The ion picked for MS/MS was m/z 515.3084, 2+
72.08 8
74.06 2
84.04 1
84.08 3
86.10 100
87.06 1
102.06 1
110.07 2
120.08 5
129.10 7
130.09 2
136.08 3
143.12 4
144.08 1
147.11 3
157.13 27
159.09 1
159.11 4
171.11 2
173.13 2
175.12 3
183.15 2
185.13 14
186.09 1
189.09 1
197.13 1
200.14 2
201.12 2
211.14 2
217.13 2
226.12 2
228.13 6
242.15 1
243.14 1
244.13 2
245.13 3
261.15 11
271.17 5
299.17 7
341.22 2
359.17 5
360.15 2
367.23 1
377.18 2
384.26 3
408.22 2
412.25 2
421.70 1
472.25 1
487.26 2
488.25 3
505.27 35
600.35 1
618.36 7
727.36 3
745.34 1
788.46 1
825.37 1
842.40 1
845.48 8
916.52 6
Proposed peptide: IAGGILPFNK, 0.99
Modified residues: none
Precursor mass error: +0.4 ppm
Matched intensity: 85%
Bond coverage: 9 of 9
Measured neutral mass: 1028.602 Da
Order not fixed by the main ion series: none
Fragment assignments: 147.11 is y1 +K, 261.15 is y2 +N, 408.22 is y3 +F, 505.27 is y4 +P, 618.36 is y5 +L, 788.46 is y7 +GI, 845.48 is y8 +G, 916.52 is y9 +A, 185.13 is b2 +IA, 242.15 is b3 +G, 299.17 is b4 +G, 412.25 is b5 +I, 129.10 is y1-H2O, 130.09 is y1-NH3, 243.14 is y2-H2O, 244.13 is y2-NH3, 487.26 is y4-H2O, 488.25 is y4-NH3, 157.13 is a2, 271.17 is a4, 384.26 is a5, 143.12 is internal-GI-CO, 171.11 is internal-GI, 183.15 is internal-LP-CO, 186.09 is internal-AGG, 211.14 is internal-LP, 217.13 is internal-PF-CO, 228.13 is internal-GGI, 245.13 is internal-PF, 341.22 is internal-GGIL, 359.17 is internal-PFN, 472.25 is internal-LPFN, 84.08 is immonium K-NH3, 86.10 is immonium L/I, 87.06 is immonium N, 120.08 is immonium F

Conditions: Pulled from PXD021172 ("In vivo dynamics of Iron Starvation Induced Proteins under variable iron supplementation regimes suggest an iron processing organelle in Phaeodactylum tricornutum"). Species sampled: Phaeodactylum tricornutum. The protease used was trypsin. MS instrument: Q Exactive Plus.